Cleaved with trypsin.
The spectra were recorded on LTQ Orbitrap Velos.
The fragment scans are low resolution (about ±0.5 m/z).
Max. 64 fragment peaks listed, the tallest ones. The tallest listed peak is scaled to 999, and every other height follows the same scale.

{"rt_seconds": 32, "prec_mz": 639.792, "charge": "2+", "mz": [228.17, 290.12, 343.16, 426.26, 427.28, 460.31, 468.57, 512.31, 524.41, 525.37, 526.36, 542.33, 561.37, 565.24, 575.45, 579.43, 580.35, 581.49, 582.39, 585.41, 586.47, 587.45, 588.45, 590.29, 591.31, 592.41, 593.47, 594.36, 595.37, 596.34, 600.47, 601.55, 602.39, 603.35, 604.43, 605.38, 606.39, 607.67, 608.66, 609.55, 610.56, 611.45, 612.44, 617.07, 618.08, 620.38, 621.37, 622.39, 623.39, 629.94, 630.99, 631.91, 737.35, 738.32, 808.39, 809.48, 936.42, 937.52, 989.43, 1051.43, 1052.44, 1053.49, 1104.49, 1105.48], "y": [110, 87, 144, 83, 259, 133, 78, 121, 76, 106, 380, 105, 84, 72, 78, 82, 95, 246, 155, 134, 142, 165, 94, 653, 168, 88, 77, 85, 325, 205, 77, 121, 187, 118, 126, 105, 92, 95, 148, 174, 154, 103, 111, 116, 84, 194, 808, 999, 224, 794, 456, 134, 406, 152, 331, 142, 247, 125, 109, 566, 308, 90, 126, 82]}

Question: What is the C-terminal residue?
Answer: R, that is, arginine.

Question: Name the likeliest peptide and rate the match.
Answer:
- VQDQAFYHDR: firm, 99%

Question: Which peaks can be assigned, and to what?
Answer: b2 = 228.17 | y2 = 290.12 | b3 = 343.16 | y3 = 427.28 | y7++ = 468.57 | b5-H2O = 524.41 | y8++ = 526.36 | b5 = 542.33 | y4 = 590.29 | y4 M+1 = 591.31 | y5 = 737.35 | y5 M+1 = 738.32 | y6 = 808.39 | y6 M+1 = 809.48 | y7 = 936.42 | y7 M+1 = 937.52 | b8 = 989.43 | y8 = 1051.43 | y8 M+1 = 1052.44 | b9 = 1104.49 | b9 M+1 = 1105.48